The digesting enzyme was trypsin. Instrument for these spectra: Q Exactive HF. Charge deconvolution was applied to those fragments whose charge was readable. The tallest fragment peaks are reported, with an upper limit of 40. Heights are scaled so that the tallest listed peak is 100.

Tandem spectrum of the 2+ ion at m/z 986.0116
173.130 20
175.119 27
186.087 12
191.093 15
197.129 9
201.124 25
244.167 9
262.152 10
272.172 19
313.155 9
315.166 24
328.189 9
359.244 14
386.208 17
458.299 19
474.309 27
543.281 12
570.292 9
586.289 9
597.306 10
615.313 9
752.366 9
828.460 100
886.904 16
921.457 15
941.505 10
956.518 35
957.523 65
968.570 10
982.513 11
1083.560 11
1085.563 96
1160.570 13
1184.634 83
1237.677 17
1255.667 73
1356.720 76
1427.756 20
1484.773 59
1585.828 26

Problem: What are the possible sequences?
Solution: TVNATGATAVEQPAADLVSR (99%)

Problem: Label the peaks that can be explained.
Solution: 173.130 is a(2)+; 175.119 is y(1)+; 186.087 is int(NA); 201.124 is b(2)+; 262.152 is y(2)+; 315.166 is b(3)+; 328.189 is int(DLV); 386.208 is b(4)+; 474.309 is y(4)+; 543.281 is y(10)++; 597.306 is b(7)-H2O+; 615.313 is b(7)+; 828.460 is y(8)+; 956.518 is y(9)+; 1085.563 is y(10)+; 1184.634 is y(11)+; 1255.667 is y(12)+; 1356.720 is y(13)+; 1427.756 is y(14)+; 1484.773 is y(15)+; 1585.828 is y(16)+

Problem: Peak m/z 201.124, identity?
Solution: m/z 201.124 is due to b(2)+, that is, the first 2 residues (TV), charge 1+.

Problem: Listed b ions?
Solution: b2, b3, b4 and b7.

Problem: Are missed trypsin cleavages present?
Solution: No.

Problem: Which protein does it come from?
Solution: Probable succinyl-diaminopimelate desuccinylase (dapE6, A0ABY3ZBC4), residues 42 to 61.